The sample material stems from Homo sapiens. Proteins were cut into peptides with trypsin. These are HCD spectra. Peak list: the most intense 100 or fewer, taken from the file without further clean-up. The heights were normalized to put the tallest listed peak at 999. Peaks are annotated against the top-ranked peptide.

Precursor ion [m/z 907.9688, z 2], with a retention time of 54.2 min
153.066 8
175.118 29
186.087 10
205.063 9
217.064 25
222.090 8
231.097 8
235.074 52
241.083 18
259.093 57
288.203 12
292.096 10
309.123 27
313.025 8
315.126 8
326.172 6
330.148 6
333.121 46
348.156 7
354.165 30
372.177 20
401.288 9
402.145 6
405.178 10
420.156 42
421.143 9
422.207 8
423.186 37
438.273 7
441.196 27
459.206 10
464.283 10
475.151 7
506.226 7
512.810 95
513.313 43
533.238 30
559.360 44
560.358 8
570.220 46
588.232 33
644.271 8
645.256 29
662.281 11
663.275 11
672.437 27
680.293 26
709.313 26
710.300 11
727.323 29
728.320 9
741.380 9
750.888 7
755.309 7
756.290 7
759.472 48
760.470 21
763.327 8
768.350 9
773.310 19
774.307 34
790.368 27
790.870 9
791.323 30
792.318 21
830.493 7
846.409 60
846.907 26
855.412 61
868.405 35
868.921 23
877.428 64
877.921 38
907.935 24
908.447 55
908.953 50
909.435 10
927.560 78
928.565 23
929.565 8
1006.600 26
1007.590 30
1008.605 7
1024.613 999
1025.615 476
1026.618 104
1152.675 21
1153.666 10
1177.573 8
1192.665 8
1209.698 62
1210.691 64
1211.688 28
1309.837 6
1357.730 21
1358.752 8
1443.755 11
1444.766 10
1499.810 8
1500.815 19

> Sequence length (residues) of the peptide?
17 amino acid residues.

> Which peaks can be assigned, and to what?
* 1024.61 = y10+
* 1025.62 = y10+ isotope
* 1026.62 = y10+ 2nd isotope
* 512.81 = y10++
* 927.56 = y9+
* 1210.69 = y12+ isotope
* 1209.70 = y12+
* 259.09 = b2+
* 235.07 = SM(+15.99) internal
* 759.47 = y7+
* 333.12 = M(+15.99)GQ internal
* 559.36 = y5+
* 513.31 = y10++ isotope
* 420.16 = SM(+15.99)GQ internal
* 588.23 = b5-H2O+
* 354.17 = b3-H2O+
* 1007.59 = y10-NH3+
* 791.32 = b7+
* 727.32 = b7-CH4SO+
* 175.12 = y1+
* 645.26 = b6-H2O+
* 1211.69 = y12+ 2nd isotope
* 441.20 = b4-H2O+
* 672.44 = y6+
* 1006.60 = y10-H2O+
* 217.06 = SM(+15.99)-H2O internal
* 928.57 = y9+ isotope
* 1152.68 = y11+
* 760.47 = y7+ isotope
* 372.18 = b3+
* 773.31 = b7-H2O+
* 241.08 = b2-H2O+
* 288.20 = y2+
* 1443.76 = y14+
* 292.10 = SM(+15.99)G internal
* 186.09 = GQ internal
* 405.18 = LSM(+15.99)G internal
* 464.28 = y9++
* 1444.77 = y14+ isotope
* 459.21 = b4+
* 205.06 = M(+15.99)G internal
* 401.29 = y3+
* 728.32 = b7-CH4SO+ isotope
* 560.36 = y5+ isotope
* 1192.67 = y12-NH3+
* 929.57 = y9+ 2nd isotope
* 231.10 = a2+
* 763.33 = a7+
* 348.16 = LSM(+15.99) internal
* 330.15 = LSM(+15.99)-H2O internal

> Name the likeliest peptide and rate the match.
EELSM(+15.99)GQPPASLGTLLR
How sure: firm
Close rivals: none in contention

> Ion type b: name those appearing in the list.
b2, b3, b4 and b7.

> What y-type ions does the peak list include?
y1, y2, y3, y5, y6, y7, y9, y10, y11, y12 and y14.